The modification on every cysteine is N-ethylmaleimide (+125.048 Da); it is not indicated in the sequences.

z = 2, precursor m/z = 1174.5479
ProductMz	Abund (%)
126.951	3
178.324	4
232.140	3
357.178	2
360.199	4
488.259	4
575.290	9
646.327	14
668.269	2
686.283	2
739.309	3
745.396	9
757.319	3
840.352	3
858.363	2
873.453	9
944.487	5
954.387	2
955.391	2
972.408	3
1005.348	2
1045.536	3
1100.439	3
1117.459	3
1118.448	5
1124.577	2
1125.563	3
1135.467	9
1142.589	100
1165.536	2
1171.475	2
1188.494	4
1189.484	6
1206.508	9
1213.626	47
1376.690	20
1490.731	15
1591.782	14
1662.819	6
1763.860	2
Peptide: ALGDCTATNYAPTAQVASQQGR 0.99
Modified residues: only the fixed ones
Formula: C97H154N30O36S
Monoisotopic mass: 2347.0863 Da
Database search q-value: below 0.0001
Peptide ends: one end was not made by the enzyme
Order taken from the database: A1-D4, G21-R22
Fragment assignments:
- 232.14: y2
- 357.18: b4
- 360.20: y3
- 488.26: y4
- 575.29: y5
- 646.33: y6
- 668.27: b6-H2O
- 686.28: b6
- 739.31: b7-H2O
- 745.40: y7
- 757.32: b7
- 840.35: b8-H2O
- 858.36: b8
- 873.45: y8
- 944.49: y9
- 955.39: b9-NH3
- 972.41: b9
- 1045.54: y10
- 1117.46: b10-H2O
- 1118.45: b10-NH3
- 1124.58: y11-H2O
- 1125.56: y11-NH3
- 1135.47: b10
- 1142.59: y11
- 1165.54: p-H2O++
- 1188.49: b11-H2O
- 1189.48: b11-NH3
- 1206.51: b11
- 1213.63: y12
- 1376.69: y13
- 1490.73: y14
- 1591.78: y15
- 1662.82: y16
- 1763.86: y17

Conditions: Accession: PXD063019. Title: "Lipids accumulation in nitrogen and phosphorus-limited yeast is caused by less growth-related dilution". Species listed for the study: Yarrowia lipolytica and Rhodotorula toruloides. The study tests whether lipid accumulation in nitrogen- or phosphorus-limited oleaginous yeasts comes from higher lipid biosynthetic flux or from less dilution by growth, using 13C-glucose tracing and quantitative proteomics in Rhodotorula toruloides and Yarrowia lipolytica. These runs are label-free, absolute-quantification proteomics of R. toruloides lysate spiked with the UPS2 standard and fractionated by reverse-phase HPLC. The sample: strain: IFO0880; material: cells; method: label-free data-dependent acquisition, Orbitrap Fusion Lumos. Proteins were proteolysed with trypsin. The experiment used HCD for fragmentation.